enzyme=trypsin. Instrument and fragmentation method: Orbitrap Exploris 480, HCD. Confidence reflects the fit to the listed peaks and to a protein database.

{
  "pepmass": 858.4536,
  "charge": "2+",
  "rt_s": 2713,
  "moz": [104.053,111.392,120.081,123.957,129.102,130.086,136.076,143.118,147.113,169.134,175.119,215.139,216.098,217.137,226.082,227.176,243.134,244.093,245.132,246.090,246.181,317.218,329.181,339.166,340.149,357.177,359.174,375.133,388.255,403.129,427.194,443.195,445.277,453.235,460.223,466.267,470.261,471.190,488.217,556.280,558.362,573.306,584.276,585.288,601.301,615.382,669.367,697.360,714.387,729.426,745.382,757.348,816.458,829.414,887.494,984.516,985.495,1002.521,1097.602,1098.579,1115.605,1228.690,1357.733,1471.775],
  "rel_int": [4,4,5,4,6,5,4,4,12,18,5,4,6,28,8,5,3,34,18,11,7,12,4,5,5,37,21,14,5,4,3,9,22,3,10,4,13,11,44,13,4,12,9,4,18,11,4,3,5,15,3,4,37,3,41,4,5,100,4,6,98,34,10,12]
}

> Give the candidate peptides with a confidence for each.
#1 LMNELLDASNGLGAAVK | 99%

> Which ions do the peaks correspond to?
1002.521 = y11; 1115.605 = y12; 488.217 = b4; 887.494 = y10; 816.458 = y9; 357.177 = internal NEL; 244.093 = internal NE; 1228.690 = y13; 217.137 = a2; 445.277 = y5; 359.174 = b3; 601.301 = b5; 245.132 = b2; 729.426 = y8; 375.133 = internal MNE; 470.261 = internal NELL; 573.306 = a5; 317.218 = y3; 1471.775 = y15; 147.113 = y1; 615.382 = y7; 471.190 = b4-NH3; 246.090 = internal MN; 460.223 = a4; 1357.733 = y14; 584.276 = b5-NH3; 226.082 = internal NE-H2O; 246.181 = y2; 216.098 = internal NE-CO; 129.102 = y1-H2O; 1098.579 = y12-NH3; 339.166 = internal NEL-H2O; 130.086 = y1-NH3; 714.387 = b6; 388.255 = y4; 227.176 = internal LL; 985.495 = y11-NH3; 558.362 = y6; 1097.602 = y12-H2O; 984.516 = y11-H2O; 215.139 = internal EL-CO; 104.053 = M immonium; 829.414 = b7; 243.134 = internal EL; 697.360 = b6-NH3

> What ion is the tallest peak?
What appears at m/z 1002.521 is y11, namely the last 11 residues (DASNGLGAAVK), charge 1+.

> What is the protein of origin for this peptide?
Small ribosomal subunit protein uS7 (rpsG, A0A2A2UIW7, Streptomyces albidoflavus), residues 120 to 136.

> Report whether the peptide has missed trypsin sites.
Missed sites: 0.

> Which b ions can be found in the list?
b2, b3, b4, b5, b6 and b7.